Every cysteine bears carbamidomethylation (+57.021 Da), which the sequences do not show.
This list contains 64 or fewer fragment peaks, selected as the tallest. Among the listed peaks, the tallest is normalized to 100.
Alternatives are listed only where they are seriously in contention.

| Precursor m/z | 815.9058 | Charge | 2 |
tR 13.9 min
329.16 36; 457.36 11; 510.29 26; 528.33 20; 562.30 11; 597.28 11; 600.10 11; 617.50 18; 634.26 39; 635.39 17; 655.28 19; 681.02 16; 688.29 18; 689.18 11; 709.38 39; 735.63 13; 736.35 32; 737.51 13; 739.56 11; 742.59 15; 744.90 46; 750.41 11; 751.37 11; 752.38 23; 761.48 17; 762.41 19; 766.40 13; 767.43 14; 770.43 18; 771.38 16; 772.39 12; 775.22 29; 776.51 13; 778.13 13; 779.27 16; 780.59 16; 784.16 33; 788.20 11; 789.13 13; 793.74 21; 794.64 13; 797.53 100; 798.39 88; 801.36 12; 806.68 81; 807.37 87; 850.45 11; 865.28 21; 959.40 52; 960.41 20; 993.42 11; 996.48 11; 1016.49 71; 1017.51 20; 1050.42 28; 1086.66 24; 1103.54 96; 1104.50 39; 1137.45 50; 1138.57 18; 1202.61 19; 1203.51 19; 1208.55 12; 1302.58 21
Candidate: AAAGGTVSGPSSACKPGR
Certainty: 0.99
Runners-up: nothing close
Monoisotopic mass: 1629.7893 Da; Error: +4.7 ppm; Bond coverage: 12 of 17; Measured neutral mass: 1629.797 Da; Cleavage: one end was not made by the enzyme
Explained peaks:
- y3, 329.16
- y4, 457.36
- y6, 688.29
- y7, 775.22
- y9, 959.40
- y10, 1016.49
- y11, 1103.54
- y12, 1202.61
- y14^2, 681.02
- y15^2, 709.38
- y16^2, 744.90
- y17^2, 780.59
- b7, 528.33
- b15, 1302.58
- b7-H2O, 510.29
- b8-H2O, 597.28
- b13-H2O, 996.48
- precursor-H2O^2, 806.68
- y9+i, 960.41
- y10+i, 1017.51
- y11+i, 1104.50

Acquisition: Experimental condition: run type: standard; material: synthetic tryptic peptide pool. Which instrument and fragmentation? Orbitrap Fusion ETD and CID. Fragment m/z values are accurate only to about 0.5. Material: synthetic peptides.